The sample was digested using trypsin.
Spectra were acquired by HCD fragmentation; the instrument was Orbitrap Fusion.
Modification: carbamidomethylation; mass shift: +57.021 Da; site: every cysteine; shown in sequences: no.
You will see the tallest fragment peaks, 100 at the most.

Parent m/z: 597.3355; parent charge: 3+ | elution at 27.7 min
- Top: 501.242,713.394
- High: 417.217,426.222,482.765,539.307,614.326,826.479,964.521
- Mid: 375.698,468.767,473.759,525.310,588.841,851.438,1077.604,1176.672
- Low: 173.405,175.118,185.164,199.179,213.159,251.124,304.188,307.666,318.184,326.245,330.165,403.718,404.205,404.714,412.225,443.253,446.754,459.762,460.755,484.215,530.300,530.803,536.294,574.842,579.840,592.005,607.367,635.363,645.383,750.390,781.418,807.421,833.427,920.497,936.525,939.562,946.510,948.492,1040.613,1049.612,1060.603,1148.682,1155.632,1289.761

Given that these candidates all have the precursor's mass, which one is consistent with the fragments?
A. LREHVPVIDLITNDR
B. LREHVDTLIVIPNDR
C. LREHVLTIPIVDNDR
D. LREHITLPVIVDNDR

B, which is LREHVDTLIVIPNDR.

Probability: 0.99
Fragment assignments: y6 at 713.39; y4 at 501.24; b8²⁺ at 482.77; y5 at 614.33; y7 at 826.48; b7²⁺ at 426.22; b9²⁺ at 539.31; b8 at 964.52; b7-H2O²⁺ at 417.22; b8-H2O²⁺ at 473.76; b9 at 1077.60; b10²⁺ at 588.84; b6²⁺ at 375.70; b7 at 851.44; b10 at 1176.67; b6 at 750.39; b4 at 536.29; b7-H2O at 833.43; y1 at 175.12; y4²⁺ at 251.12; int IV-CO at 185.16; y8 at 939.56; a8 at 936.53; int IV at 213.16; y9 at 1040.61; y4-NH3 at 484.22; b5 at 635.36; y10 at 1155.63; b11 at 1289.76; b9-H2O²⁺ 13C at 530.80; y5²⁺ at 307.67; b9-H2O²⁺ at 530.30; a9 at 1049.61; b11²⁺ at 645.38; b5²⁺ at 318.18; b8-H2O at 946.51; int LIV at 326.25; a5 at 607.37; b10-H2O²⁺ at 579.84; int DTLI at 443.25; a10 at 1148.68; int DTL at 330.17